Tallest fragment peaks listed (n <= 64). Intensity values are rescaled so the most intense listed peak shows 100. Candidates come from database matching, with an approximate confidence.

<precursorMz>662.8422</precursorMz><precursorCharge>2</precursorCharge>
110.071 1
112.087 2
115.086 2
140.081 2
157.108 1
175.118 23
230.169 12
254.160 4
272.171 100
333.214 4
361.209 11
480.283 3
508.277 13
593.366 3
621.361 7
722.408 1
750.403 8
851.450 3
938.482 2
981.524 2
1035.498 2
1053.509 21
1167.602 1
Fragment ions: 112.087 (imm. R-NH3); 157.108 (y1-H2O); 175.118 (y1); 230.169 (cleaved tag); 254.160 (y2-H2O); 272.171 (y2); 333.214 (a1); 361.209 (b1); 480.283 (a2); 508.277 (b2); 593.366 (a3); 621.361 (b3); 722.408 (a4); 750.403 (b4); 851.450 (b5); 938.482 (b6); 1035.498 (b7-H2O); 1053.509 (b7)
Best match: [TMT6plex]-MFIETSDPR
Estimated confidence: 0.99
Molecular formula: C55[13C]4H94N13[15N]O18S | Precursor mass error: +0.2 ppm | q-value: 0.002 | Organism: Nematostella vectensis | Peptide ends: one end was not made by the enzyme | Order not fixed by the main ion series: none

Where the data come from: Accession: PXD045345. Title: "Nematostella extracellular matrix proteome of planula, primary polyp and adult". The sample was prepared from Nematostella vectensis. Experimental condition: material: decellularized mesoglea (extracellular matrix). The proteins underwent trypsin digestion. Instrument of acquisition: Q Exactive.